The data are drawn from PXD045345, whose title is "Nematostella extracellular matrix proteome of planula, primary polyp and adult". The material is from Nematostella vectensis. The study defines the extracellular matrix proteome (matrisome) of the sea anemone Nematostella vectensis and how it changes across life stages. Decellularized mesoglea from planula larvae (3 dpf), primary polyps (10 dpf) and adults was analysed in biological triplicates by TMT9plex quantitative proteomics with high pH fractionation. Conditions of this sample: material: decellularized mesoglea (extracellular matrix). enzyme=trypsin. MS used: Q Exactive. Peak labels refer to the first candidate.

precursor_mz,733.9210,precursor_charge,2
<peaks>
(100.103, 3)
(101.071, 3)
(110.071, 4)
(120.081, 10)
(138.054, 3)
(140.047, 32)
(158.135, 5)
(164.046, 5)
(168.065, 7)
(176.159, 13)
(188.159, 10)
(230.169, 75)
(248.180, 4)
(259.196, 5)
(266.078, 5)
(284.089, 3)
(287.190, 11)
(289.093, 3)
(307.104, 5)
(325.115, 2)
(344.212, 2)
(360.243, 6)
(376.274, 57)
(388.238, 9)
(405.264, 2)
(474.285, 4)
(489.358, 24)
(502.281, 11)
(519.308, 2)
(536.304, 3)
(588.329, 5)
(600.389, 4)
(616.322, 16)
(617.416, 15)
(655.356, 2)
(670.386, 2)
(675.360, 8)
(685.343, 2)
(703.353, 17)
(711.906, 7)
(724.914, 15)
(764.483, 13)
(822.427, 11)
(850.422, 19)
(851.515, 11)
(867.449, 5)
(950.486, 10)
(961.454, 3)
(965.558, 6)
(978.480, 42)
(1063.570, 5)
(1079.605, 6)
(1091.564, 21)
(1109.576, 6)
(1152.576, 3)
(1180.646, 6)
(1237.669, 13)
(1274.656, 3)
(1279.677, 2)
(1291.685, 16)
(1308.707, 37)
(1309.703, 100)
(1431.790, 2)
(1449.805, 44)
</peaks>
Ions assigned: y1 +K[TMT6plex] at 376.274, y2 +I at 489.358, y3 +Q at 617.416, y4 +F at 764.483, y5 +S at 851.515, y6 +N at 965.558, y7 +N at 1079.605, y8 +T at 1180.646, b1 +[TMT6plex]-G at 287.190, b2 +T at 388.238, b3 +N at 502.281, b4 +N at 616.322, b5 +S at 703.353, b6 +F at 850.422, b7 +Q at 978.480, b8 +I at 1091.564, y3-NH3 at 600.389, b5-H2O at 685.343, b7-NH3 at 961.454, a1 at 259.196, a2 at 360.243, a3 at 474.285, a4 at 588.329, a5 at 675.360, a6 at 822.427, a7 at 950.486, a8 at 1063.570, precursor-H2O++ at 724.914, immonium Q at 101.071, immonium F at 120.081, tag ion at 230.169
Putative IDs:
  [TMT6plex]-GTNNSFQIK[TMT6plex]	99%
Calculated mass: 1465.8295 Da
Share of listed intensity explained: 56%
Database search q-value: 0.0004
Protein: Phosphodiesterase (NEMVEDRAFT_v1g110219, A7S9Q1)
Organism: Nematostella vectensis
Precursor neutral mass: 1465.827 Da